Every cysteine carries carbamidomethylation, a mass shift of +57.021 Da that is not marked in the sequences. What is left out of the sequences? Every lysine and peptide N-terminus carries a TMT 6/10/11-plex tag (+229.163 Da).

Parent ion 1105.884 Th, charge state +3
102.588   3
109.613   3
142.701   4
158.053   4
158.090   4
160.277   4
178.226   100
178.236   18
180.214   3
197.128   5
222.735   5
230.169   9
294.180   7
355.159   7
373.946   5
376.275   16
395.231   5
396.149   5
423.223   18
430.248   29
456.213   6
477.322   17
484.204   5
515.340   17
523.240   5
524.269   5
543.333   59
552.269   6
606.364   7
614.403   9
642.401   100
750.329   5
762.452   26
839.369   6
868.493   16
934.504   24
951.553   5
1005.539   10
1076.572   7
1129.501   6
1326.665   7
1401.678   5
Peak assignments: 197.128: int(VP) | 230.169: whole tag | 294.180: int(PPV) | 355.159: int(PEQ) | 376.275: y1 | 423.223: int(PPVE) | 430.248: b2 | 477.322: y2 | 484.204: int(PEQE) | 515.340: a3 | 543.333: b3 | 606.364: y3 | 614.403: a4 | 642.401: b4 | 762.452: y5 | 868.493: b6 | 934.504: y7 | 1005.539: y8 | 1076.572: y9
Possible peptides:
  AELVPEQEEAM(+15.99)PPVEESEAAGDGVETK (confidence 90%)
Matched intensity: 64%; Backbone bonds with an ion: 11 of 26; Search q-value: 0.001; Protein's organism: Rattus norvegicus; Order not shown by the fragments: A1-E2, P5-E6, Q7-E18, G21-D22, G23-V24

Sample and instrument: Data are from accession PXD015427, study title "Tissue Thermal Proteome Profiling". Source organism: Rattus norvegicus. enzyme=trypsin. Mass spectrometer Q Exactive, fragmentation HCD.